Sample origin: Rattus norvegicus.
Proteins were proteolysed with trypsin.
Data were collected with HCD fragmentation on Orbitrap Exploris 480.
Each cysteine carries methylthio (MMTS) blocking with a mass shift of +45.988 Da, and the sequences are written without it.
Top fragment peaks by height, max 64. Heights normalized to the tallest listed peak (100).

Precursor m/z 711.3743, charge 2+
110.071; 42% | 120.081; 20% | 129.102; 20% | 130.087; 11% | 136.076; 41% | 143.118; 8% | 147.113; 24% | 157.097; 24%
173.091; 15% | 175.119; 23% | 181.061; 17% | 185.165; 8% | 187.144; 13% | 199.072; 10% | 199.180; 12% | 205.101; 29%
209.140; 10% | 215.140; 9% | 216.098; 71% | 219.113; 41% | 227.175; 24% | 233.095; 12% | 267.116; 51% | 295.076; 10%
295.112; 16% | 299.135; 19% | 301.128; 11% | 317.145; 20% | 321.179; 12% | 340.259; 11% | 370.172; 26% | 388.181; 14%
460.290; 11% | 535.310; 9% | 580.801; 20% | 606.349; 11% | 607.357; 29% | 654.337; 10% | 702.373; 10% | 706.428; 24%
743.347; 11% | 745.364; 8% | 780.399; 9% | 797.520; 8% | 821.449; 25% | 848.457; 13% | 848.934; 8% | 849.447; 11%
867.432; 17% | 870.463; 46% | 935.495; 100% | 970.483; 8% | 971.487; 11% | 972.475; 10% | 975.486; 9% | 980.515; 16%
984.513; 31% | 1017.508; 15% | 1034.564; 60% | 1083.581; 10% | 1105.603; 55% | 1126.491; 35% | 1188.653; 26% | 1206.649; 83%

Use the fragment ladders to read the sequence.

Precursor: m/z 711.3743; charge: 2+; neutral mass: 1420.734 Da.

We read the y series from the C-terminus, starting from water plus a proton (19.018):
y1 175.119: +156.101 = R
y ion 460.290: +285.171 = a stretch that the mass alone does not identify
y ion 607.357: +147.067 = F
y ion 706.428: +99.071 = V
y ion 821.449: +115.021 = D
y ion 935.495: +114.046 = N
y ion 1034.564: +99.069 = V
y ion 1105.603: +71.039 = A
y ion 1206.649: +101.046 = T
End of the y ladder to MH+: 215.09 = possibly N + T, or Q + S (order not shown)

b-ion series, N-terminus onward, starting at 1.007 (a proton):
b2 216.098: +215.091 = possibly N + T, or Q + S (order not shown)
b3 317.145: +101.047 = T
b4 388.181: +71.036 = A

These steps get as far as [215.091 Da]TAVNDVF[285.171 Da]R, leaving the gaps open.

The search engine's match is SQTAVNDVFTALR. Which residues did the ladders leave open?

SQ accounts for the 215.091 gap (calc. 215.091).
TAL accounts for the 285.171 gap (calc. 285.169).
The whole peptide comes to 1420.731 Da, against 1420.734 measured.

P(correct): 0.99
Assigned peaks:
  935.495 y8
  1206.649 y11
  216.098 b2
  1034.564 y9
  1105.603 y10
  607.357 y5
  370.172 b4-H2O
  821.449 y7
  706.428 y6
  175.119 y1
  120.081 F immonium
  317.145 b3
  299.135 b3-H2O
  173.091 TA internal
  388.181 b4
  460.290 y4
  702.373 p-H2O 2+
  199.072 b2-NH3